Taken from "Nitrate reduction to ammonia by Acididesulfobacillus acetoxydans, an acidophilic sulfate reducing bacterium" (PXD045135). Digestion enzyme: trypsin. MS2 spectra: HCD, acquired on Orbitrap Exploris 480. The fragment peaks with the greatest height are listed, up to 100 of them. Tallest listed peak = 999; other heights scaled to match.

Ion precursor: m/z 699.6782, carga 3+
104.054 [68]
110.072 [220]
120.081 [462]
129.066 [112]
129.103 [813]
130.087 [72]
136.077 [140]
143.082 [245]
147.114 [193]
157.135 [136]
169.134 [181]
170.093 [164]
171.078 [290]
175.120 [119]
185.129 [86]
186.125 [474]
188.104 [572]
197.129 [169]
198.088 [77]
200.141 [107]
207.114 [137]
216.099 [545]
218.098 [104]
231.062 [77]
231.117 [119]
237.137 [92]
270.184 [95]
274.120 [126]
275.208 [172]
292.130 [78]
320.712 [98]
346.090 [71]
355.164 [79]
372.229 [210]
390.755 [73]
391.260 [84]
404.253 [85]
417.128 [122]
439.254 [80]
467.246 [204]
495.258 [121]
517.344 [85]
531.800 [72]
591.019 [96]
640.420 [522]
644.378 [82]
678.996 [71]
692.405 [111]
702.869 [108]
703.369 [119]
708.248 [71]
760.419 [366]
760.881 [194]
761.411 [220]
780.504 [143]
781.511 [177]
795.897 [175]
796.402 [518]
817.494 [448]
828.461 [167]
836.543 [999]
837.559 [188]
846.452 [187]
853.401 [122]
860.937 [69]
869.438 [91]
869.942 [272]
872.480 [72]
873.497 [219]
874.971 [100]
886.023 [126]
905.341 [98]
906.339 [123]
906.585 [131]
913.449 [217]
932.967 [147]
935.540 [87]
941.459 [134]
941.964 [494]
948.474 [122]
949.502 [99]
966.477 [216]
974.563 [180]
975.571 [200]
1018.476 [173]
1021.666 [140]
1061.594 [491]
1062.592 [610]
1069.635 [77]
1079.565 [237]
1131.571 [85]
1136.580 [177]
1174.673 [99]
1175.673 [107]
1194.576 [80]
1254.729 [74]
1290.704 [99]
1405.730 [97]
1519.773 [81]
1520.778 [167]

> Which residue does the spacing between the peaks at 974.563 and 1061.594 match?
The peaks are 87.031 apart, matching serine (S) with residue mass 87.032.

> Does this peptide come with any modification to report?
No modification to report.

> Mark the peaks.
imm. F (120.081), y(1)-H2O (129.103), y(1)-NH3 (130.087), y(1) (147.114), a(2) (188.104), b(2)-H2O (198.088), b(2) (216.099), internal GSF-H2O (274.120), y(2) (275.208), internal GSF (292.130), internal DDD (346.090), y(3) (404.253), internal ADDD (417.128), y(4) (517.344), y(12)++ (702.869), y(12)++ isotope (703.369), y(6) (760.419), y(14)++ (795.897), y(15)-NH3++ (860.937), y(15)++ (869.438), y(7) (873.497), b(9)-H2O (905.341), y(17)-NH3++ (932.967), y(17)++ (941.459), y(8) (974.563), y(8) isotope (975.571), y(9) (1061.594), y(9) isotope (1062.592), y(10) (1174.673), y(10) isotope (1175.673), y(13) (1519.773)

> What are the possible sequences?
- NTGSFADDDISTINELEKK (99%)

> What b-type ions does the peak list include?
b2.

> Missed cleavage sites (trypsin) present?
Uncut after K18; total 1.